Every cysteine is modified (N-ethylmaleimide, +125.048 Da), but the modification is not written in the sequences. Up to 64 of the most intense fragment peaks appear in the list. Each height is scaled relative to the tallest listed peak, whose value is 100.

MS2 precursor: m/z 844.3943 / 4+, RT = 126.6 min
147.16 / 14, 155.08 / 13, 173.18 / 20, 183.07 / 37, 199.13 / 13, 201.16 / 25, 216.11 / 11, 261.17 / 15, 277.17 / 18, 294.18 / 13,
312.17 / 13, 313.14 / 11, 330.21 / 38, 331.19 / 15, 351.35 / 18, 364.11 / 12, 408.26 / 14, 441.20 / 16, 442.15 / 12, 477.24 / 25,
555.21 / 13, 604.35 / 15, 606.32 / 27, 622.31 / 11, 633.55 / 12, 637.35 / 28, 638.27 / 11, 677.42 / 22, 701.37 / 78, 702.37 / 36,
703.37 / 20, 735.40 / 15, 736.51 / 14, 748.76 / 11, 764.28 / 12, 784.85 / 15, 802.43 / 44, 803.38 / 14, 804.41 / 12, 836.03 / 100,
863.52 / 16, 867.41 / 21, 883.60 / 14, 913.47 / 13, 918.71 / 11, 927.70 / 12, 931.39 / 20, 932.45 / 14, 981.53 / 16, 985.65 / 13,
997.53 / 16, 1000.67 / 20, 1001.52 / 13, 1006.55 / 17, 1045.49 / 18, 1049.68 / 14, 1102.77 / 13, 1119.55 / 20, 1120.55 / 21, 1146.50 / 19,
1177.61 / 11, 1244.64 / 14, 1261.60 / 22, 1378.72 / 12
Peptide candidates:
  [Acetyl]-ASFEEASNQLINHIEQFLDTNETPYFM[Oxidation]K 85%
  none of these 15%
Modified residues: acetylation on the N-terminus and oxidation on M27 | Calculated monoisotopic mass: 3373.5449 Da | Error: +0.9 ppm | Explained intensity: 50% | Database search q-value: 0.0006 | From protein: X-ray repair cross-complementing protein 5 (XRCC5, P13010) | Protein's organism: Homo sapiens | Observed mass: 3373.548 Da
Peak annotations: y1 at 147.16, a2 at 173.18, b2-18 at 183.07, b2 at 201.16, y2-17 at 277.17, y2 at 294.18, b3-18 at 330.21, y5^2+ at 351.35, y3 at 441.20, b4 at 477.24, y4 at 604.35, b5 at 606.32, b6 at 677.42, y5 at 701.37, y5 13C at 702.37, b7 at 764.28, y6 at 802.43, y6 13C at 803.38, b15^2+ at 863.52, y7-18 at 913.47, b16^2+ at 927.70, y7 at 931.39, y7 13C at 932.45, y8 at 1045.49, b10 at 1119.55, y9 at 1146.50, y10 at 1261.60

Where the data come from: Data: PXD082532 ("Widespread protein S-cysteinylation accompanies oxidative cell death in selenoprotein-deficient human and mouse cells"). Organisms in this study: Homo sapiens and Mus musculus. The peptides come from proteins digested with trypsin. Note that the data were acquired on Orbitrap Fusion Lumos with HCD fragmentation. Fragment m/z values are accurate only to about 0.5.